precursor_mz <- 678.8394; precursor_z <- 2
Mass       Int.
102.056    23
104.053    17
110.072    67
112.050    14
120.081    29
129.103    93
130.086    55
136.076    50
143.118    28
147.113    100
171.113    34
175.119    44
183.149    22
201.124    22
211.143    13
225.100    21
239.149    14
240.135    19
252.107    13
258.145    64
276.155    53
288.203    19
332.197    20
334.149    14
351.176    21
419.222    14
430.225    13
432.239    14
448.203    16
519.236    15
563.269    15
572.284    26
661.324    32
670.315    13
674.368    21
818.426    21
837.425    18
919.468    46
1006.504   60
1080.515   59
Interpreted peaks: 175.119 y_1; 818.426 y_8; 919.468 y_9; 1006.504 y_10; 572.284 y_11²⁺; 351.176 b_3; 563.269 b_11²⁺; 334.149 b_3-NH3; 670.315 prec-NH3²⁺; 102.056 immonium E; 104.053 immonium M; 110.072 immonium H
Proposed sequence: VNHSTGGVEMLGR
Confidence in the match: 95%
Mods: none; Precursor mass error: +2.0 ppm; Explained intensity: 29%; Protein's organism: Caenorhabditis elegans

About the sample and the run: Species listed for the study: Caenorhabditis elegans and Homo sapiens. The digest was prepared with trypsin. The measurements used Q Exactive HF as the mass spectrometer and HCD for fragmentation.